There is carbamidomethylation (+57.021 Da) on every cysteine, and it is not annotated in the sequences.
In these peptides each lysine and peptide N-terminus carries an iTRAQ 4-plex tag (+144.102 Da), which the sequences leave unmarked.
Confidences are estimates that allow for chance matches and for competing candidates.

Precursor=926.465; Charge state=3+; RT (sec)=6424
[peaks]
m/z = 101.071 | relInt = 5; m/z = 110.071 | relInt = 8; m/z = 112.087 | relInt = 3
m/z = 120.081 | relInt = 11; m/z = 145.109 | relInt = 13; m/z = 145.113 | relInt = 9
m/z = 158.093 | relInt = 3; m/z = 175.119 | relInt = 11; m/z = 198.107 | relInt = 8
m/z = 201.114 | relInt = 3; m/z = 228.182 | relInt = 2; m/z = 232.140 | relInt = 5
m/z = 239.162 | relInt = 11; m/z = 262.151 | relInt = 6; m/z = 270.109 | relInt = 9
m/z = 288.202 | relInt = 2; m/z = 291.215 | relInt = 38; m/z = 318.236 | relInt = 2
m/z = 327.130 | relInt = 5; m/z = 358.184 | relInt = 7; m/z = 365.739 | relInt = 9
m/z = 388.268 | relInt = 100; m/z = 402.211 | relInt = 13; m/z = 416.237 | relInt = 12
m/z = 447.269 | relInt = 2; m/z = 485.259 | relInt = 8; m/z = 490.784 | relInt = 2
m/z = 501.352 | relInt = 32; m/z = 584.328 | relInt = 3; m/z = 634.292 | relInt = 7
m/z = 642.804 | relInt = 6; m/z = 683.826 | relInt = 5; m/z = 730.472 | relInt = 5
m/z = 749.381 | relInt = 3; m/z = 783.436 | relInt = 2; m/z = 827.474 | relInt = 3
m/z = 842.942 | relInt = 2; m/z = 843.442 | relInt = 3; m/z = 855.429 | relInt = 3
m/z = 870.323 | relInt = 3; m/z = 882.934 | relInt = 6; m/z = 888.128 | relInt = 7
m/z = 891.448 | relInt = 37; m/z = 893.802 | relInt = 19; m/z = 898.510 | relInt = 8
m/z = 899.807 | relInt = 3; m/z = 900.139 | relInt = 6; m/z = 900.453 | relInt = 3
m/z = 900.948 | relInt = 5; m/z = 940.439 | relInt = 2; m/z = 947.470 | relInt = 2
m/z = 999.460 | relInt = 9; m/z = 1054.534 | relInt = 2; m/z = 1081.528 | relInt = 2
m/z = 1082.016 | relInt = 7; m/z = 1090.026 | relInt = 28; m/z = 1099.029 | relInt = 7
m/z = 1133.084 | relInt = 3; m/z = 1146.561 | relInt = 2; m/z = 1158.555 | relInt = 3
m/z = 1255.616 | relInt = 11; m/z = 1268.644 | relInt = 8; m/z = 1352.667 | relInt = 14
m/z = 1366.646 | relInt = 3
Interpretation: RDS(+79.97)VGGEGDREVLLGDAGPGDLPK
Estimated confidence: very likely, 90%
Chemical formula: C108[13C]6H190N33[15N]2O43P; Intensity explained: 58%; Bonds covered: 6 of 23; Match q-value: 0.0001; Protein: Acetyl-coenzyme A transporter 1 (Slc33a1, Q99J27); Protein positions: 40-63; Precursor neutral mass: 2776.373 Da; Order not shown by the fragments: R1-D2, S3-D16, G18-D21
Annotated peaks:
112.087 Imm-R-NH3
145.109 tag ion
270.109 internal PGD
291.215 y1
327.130 internal GPGD
388.268 y2
416.237 b2
485.259 b3-H3PO4
501.352 y3
584.328 b4-H3PO4
642.804 b11-H3PO4 2+
827.474 y7
891.448 b16-H3PO4 2+
893.802 parent-H3PO4 3+
898.510 y8
940.439 b16 2+
999.460 b9-H3PO4
1090.026 b21-H3PO4 2+
1146.561 b22-H3PO4 2+

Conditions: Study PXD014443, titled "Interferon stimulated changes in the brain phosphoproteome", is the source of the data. The sample derives from Mus musculus. Sample details: material: primary astrocytes; extract: singly phosphorylated peptides; fraction: 2. Protease for the digest: trypsin. The instrument was Q Exactive.